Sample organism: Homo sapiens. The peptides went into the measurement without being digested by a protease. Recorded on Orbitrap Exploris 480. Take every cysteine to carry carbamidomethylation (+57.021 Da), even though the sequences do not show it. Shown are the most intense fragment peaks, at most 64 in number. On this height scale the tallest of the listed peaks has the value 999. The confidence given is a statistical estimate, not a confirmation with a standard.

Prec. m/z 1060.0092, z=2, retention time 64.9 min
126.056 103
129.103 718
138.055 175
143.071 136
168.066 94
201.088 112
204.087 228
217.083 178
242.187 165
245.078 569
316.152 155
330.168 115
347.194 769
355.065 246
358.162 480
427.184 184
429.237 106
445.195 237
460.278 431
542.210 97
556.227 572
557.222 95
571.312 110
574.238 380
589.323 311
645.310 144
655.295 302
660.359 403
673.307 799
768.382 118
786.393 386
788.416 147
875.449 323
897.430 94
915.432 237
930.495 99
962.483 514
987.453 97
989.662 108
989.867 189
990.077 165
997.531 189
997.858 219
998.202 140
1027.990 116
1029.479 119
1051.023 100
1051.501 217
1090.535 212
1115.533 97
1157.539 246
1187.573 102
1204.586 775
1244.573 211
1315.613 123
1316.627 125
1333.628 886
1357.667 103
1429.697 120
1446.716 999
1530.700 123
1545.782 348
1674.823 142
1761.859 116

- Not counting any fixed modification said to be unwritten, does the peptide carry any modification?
  No, nothing to report.

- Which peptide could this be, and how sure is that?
  DELSEVLENQSSQAELKEA - 0.99

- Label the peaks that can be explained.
  - y13, 1446.716
- y12, 1333.628
- b6, 673.307
- y11, 1204.586
- y3, 347.194
- b5-H2O, 556.227
- b2, 245.078
- y9, 962.483
- b3, 358.162
- y4, 460.278
- y6, 660.359
- b7, 786.393
- b5, 574.238
- y14, 1545.782
- y8, 875.449
- y5, 589.323
- b6-H2O, 655.295
- b10, 1157.539
- b8, 915.432
- b4, 445.195
- prec-NH3²⁺, 1051.501
- y10, 1090.535
- b11, 1244.573
- b4-H2O, 427.184
- a2, 217.083
- int. LK, 242.187
- int. SEV, 316.152
- y7, 788.416
- a6, 645.310
- y15, 1674.823
- b14, 1530.700
- y12-H2O, 1315.613
- y13-NH3, 1429.697
- b9, 1029.479
- b7-H2O, 768.382
- y16, 1761.859
- a3, 330.168
- y2-H2O, 201.088
- y5-H2O, 571.312
- int. LSEV, 429.237
- b8-H2O, 897.430

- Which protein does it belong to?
  Chromogranin-A (CHGA, P10645), residues 102 to 120.

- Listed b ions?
  b2, b3, b4, b5, b6, b7, b8, b9, b10, b11 and b14.

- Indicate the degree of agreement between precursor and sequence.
  The mass error is +3.5 ppm, as the calculated m/z is 1060.0055.

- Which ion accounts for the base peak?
  The ion observed at m/z 1446.716 is y13. It represents the last 13 residues (LENQSSQAELKEA), charge 1+.